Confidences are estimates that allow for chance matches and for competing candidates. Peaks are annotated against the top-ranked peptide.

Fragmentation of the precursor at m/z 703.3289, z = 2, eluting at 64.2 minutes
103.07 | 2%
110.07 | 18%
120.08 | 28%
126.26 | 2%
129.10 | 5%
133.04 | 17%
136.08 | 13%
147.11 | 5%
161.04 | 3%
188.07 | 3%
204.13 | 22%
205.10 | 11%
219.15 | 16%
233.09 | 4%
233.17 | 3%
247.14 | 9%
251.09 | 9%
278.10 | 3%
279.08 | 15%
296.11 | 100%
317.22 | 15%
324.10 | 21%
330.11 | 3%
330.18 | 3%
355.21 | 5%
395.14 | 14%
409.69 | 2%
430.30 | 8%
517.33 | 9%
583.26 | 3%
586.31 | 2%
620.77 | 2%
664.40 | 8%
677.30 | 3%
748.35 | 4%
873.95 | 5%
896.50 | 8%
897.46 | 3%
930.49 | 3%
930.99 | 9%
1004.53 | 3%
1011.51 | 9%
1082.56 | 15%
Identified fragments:
| m/z | ion |
|---|---|
| 147.11 | y1 +K |
| 204.13 | y2 +G |
| 317.22 | y3 +L |
| 430.30 | y4 +L |
| 517.33 | y5 +S |
| 664.40 | y6 +F |
| 896.50 | y8 +TM |
| 1011.51 | y9 +D |
| 1082.56 | y10 +A |
| 324.10 | b2 +C[Carbamidomethyl]Y |
| 395.14 | b3 +A |
| 129.10 | y1-H2O |
| 133.04 | a1 |
| 296.11 | a2 |
| 120.08 | imm F |
| 136.08 | imm Y |
Ranking: {"C[Carbamidomethyl]YADTMFSLLGK": "near certain, 99%"}
Error: +1.1 ppm
Share of listed intensity explained: 67%
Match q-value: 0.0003
Protein's organism: Homo sapiens
Observed mass: 1404.643 Da
Order taken from the database: C1-Y2, T5-M6

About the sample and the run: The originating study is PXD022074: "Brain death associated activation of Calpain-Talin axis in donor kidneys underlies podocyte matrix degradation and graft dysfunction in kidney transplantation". The analysed material came from Homo sapiens. Conditions of this sample: run type: fraction series; material: kidney cortex biopsy, pooled; fraction: gel slice 18. Peptides were produced with trypsin as the protease. Acquired on Q Exactive HF.